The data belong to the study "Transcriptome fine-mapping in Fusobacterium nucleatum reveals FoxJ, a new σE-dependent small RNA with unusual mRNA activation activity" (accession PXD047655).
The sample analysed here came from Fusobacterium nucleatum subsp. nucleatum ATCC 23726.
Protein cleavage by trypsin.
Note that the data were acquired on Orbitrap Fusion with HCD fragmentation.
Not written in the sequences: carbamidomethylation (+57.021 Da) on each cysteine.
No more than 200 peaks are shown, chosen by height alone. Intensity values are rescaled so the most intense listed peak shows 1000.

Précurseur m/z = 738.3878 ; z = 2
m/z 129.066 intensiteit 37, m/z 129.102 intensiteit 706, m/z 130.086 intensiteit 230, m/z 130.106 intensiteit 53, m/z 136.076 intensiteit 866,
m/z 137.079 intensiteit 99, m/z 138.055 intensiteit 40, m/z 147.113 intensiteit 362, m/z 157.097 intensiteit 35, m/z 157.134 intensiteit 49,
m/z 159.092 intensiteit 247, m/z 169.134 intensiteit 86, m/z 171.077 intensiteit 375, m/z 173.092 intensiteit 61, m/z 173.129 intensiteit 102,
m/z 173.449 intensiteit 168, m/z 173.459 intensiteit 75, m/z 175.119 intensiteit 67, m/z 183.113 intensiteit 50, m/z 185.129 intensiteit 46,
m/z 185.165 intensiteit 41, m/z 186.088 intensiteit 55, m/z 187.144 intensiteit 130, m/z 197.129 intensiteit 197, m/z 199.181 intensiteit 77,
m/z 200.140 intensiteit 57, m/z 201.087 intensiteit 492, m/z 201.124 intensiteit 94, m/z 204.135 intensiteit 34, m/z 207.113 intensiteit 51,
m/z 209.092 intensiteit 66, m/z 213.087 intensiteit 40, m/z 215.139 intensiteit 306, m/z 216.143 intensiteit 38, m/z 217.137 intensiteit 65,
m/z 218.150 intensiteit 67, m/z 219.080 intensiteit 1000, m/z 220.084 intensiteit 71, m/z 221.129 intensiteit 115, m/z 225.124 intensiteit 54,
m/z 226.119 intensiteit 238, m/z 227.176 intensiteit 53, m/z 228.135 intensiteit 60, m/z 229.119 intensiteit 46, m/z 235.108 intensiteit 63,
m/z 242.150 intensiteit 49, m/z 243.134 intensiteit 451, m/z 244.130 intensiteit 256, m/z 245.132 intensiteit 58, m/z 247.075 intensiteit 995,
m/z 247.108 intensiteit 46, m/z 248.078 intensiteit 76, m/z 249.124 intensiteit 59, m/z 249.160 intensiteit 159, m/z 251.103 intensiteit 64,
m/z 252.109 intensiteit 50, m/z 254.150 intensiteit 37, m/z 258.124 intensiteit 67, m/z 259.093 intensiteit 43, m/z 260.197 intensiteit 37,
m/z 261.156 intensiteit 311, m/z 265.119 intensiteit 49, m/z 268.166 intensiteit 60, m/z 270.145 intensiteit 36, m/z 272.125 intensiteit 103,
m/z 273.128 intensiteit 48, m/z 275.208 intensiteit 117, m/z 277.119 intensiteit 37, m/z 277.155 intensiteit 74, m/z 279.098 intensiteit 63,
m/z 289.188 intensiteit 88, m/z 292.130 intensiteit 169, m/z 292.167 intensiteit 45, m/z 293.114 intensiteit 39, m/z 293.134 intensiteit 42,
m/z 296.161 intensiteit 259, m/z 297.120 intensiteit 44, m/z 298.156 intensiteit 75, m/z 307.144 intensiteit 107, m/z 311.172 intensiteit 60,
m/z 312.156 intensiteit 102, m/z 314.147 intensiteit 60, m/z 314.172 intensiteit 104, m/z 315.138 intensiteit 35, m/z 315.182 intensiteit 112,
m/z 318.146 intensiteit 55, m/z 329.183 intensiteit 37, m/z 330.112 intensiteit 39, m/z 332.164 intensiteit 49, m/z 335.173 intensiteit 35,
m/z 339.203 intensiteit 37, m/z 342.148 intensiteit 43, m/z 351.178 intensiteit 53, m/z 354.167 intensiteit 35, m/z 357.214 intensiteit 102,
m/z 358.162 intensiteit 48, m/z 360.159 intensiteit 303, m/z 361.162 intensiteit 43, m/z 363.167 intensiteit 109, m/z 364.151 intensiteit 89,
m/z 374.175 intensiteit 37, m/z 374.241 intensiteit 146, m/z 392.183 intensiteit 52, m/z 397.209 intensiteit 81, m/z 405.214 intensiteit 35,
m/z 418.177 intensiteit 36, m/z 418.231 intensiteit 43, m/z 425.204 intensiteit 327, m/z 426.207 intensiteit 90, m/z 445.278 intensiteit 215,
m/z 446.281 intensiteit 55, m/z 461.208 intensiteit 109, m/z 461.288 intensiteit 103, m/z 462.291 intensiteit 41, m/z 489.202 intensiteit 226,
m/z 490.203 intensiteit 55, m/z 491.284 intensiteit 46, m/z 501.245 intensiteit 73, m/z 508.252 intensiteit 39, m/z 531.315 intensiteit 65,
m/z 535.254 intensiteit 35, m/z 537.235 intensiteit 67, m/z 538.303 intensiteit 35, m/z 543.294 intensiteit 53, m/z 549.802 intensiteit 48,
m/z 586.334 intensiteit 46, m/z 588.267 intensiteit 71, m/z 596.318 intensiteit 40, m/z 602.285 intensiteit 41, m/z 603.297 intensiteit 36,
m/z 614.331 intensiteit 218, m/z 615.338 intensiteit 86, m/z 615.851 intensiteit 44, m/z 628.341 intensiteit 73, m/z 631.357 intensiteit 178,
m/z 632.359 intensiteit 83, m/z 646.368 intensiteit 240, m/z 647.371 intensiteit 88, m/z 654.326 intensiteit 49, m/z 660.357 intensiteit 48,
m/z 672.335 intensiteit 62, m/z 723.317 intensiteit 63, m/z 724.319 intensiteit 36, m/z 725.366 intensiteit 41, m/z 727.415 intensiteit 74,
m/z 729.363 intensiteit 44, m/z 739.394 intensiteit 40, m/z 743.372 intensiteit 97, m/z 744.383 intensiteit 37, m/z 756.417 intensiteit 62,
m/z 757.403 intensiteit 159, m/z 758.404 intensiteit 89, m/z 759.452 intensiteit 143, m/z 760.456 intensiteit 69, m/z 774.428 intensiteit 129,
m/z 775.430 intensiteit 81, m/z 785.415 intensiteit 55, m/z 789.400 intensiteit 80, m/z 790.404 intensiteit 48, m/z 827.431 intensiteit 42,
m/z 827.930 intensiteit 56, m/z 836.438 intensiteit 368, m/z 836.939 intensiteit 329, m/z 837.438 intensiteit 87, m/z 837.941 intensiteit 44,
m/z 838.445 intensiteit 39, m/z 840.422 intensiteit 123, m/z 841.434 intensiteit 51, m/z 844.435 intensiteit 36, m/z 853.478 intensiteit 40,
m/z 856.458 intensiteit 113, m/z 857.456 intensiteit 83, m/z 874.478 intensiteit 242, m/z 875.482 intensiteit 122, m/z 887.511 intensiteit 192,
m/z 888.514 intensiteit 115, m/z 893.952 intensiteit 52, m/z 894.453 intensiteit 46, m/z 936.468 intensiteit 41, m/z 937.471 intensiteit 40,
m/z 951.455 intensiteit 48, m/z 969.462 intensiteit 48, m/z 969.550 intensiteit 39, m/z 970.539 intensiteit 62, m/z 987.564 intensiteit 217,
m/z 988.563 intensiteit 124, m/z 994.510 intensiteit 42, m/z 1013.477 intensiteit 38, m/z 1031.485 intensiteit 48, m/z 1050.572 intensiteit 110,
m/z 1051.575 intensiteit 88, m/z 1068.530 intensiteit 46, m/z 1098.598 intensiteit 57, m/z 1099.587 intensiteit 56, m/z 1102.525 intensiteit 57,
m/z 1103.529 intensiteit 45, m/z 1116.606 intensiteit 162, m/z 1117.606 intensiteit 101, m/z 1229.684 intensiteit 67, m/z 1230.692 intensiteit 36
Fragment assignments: y(1) 147.113, y(2) 261.156, y(3) 374.241, y(4) 445.278, y(5) 631.357, y(6) 759.452, y(7) 874.478, y(8) 987.564, y(9) 1116.606, y(10) 1229.684, b(2) 247.075, b(3) 360.159, b(4) 489.202, b(5) 602.285, b(8) 1031.485, b(9) 1102.525, y(1)-H2O 129.102, y(1)-NH3 130.086, y(2)-NH3 244.130, y(3)-NH3 357.214, y(5)-NH3 614.331, y(8)-H2O 969.550, y(8)-NH3 970.539, y(9)-H2O 1098.598, y(9)-NH3 1099.587, y(9)-H2O++ 549.802, b(3)-H2O 342.148, b(8)-H2O 1013.477, a(2) 219.080, a(3) 332.164, a(4) 461.208, int(EID) 358.162, int(MLE) 374.175, int(DKWA) 501.245, int(IDKW) 543.294, imm(W) 159.092, y(1)-H2O isotope 130.106, a(2) isotope 220.084, y(2)-NH3 isotope 245.132, b(2) isotope 248.078, b(3) isotope 361.162, y(4) isotope 446.281, b(4) isotope 490.203, y(5)-NH3 isotope 615.338, y(5) isotope 632.359, y(6) isotope 760.456, y(7) isotope 875.482, y(8) isotope 988.563, b(9) isotope 1103.529, y(9) isotope 1117.606, y(10) isotope 1230.692
Proposed sequence: DMLEIDKWALNK
Probability: 0.90
Close rivals: none in contention
Theoretical neutral mass: 1474.7490 Da; Precursor error: +8.2 ppm; Explained intensity: 38%; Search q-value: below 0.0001; Species: Fusobacterium nucleatum; Neutral mass: 1474.761 Da; Order not fixed by the main ion series: D1-M2
Likely interfering peptide: GAYAIYKDSGFTFEELEAAK/3 at m/z 737.36, with b(2) 129.066, y(2) 218.150, y(3) 289.188, b(3) 292.130, b(4) 363.167, y(4) 418.231, y(5) 531.315, y(6) 660.357, y(7) 789.400, y(8) 936.468